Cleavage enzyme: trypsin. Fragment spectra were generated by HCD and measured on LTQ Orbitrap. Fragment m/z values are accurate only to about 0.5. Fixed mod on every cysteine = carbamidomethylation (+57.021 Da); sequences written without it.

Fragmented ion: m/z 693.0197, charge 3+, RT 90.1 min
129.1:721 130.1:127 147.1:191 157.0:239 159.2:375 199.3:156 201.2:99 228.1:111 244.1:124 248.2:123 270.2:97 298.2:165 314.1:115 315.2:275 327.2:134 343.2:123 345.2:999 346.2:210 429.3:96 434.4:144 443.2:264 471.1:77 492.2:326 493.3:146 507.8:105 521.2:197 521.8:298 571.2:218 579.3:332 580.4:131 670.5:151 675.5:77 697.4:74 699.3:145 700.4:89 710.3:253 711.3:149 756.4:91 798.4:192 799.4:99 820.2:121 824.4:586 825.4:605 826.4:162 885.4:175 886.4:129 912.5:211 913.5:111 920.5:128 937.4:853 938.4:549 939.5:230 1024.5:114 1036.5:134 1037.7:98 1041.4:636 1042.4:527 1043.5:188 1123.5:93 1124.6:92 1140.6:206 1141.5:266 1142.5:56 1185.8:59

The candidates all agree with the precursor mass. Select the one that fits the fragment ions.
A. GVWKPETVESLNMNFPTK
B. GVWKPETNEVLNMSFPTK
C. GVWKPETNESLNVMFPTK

GVWKPETNEVLNMSFPTK, candidate B.

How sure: 99%
Peak identities: a2 or y1-H2O = 129.1, y1 = 147.1, b2 = 157.0, imm. W = 159.2, y2 = 248.2, a3 = 315.2, y3-H2O = 327.2, b3 = 343.2, y3 = 345.2, a4 = 443.2, b4 = 471.1, y4 = 492.2, y4 isotope = 493.3, b9²⁺ = 521.2, y5 = 579.3, y5 isotope = 580.4, b12-H2O²⁺ = 675.5, b6 = 697.4, y6 = 710.3, y6 isotope = 711.3, b7 = 798.4, b7 isotope = 799.4, y7 = 824.4, b8 = 912.5, b8 isotope = 913.5, y8 = 937.4, y8 isotope = 938.4, y9 = 1036.5, y9 isotope = 1037.7, b9 = 1041.4, b9 isotope = 1042.4, b10 = 1140.6